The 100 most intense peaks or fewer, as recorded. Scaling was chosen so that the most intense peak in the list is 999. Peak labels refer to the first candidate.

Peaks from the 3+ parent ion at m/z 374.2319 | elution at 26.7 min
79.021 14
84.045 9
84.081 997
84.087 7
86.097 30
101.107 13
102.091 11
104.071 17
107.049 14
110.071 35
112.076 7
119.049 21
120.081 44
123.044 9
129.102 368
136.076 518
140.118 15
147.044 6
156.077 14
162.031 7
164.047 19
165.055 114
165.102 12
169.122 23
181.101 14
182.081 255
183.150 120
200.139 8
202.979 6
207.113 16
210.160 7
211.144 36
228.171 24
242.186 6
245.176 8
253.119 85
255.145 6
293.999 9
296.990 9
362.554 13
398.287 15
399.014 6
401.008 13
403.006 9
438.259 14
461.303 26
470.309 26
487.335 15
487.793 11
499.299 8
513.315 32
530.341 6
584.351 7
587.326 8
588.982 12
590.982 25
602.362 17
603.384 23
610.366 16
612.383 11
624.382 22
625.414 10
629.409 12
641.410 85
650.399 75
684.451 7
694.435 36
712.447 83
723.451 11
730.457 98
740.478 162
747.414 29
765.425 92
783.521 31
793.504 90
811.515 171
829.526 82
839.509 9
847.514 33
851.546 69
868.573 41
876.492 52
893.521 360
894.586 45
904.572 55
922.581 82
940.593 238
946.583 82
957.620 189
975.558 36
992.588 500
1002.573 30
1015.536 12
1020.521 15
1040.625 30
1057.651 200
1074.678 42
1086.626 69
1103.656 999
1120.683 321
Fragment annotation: 182.081 y(1) +Y | 253.119 y(2) +A | 650.399 y(5) +RLK | 765.425 y(6) +D | 893.521 y(7) +K | 992.588 y(8) +V | 228.171 b(2) +KV | 740.478 b(6) | 868.573 b(7) +K | 470.309 b(8)++ +A | 747.414 y(6)-H2O | 876.492 y(7)-NH3 | 438.259 y(7)-H2O++ | 975.558 y(8)-NH3 | 487.793 y(8)-H2O++ | 210.160 b(2)-H2O | 211.144 b(2)-NH3 | 610.366 b(5)-NH3 | 723.451 b(6)-NH3 | 851.546 b(7)-NH3 | 922.581 b(8)-NH3 | 461.303 b(8)-H2O++ | 101.107 a(1) | 1120.683 precursor | 398.287 internal-RLK | 499.299 internal-VKDR | 513.315 internal-KDRL | 84.081 immonium K-NH3 | 86.097 immonium L/I | 136.076 immonium Y
Candidate sequences:
* KVKDRLKAY (99%)
Formula: C51H89N15O13 | Calculated monoisotopic mass: 1119.6764 Da | Explained intensity: 50% | Bond coverage: 7 of 8 | Protein: Cyclin-dependent kinase 9 (CDK9, P50750) | Position in protein: 274-282 | Protein's organism: Homo sapiens | Order taken from the database: R5-L6

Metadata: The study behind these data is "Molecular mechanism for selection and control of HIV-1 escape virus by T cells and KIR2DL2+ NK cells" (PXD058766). The study's record names Homo sapiens and Human immunodeficiency virus 1. Sample conditions: strain: CD4.221-C*12:02; material: B lymphoblastoid cells; treatment: HIV-1 NL4-3 PolV472A infection; genotype: virus Pol V472A mutant; time: 3 days post infection; extract: HLA class I peptides (W6/32 immunoprecipitation); fraction: even fraction pool. No digest: the peptides were measured without adding a protease. The peptides were measured on Q Exactive HF.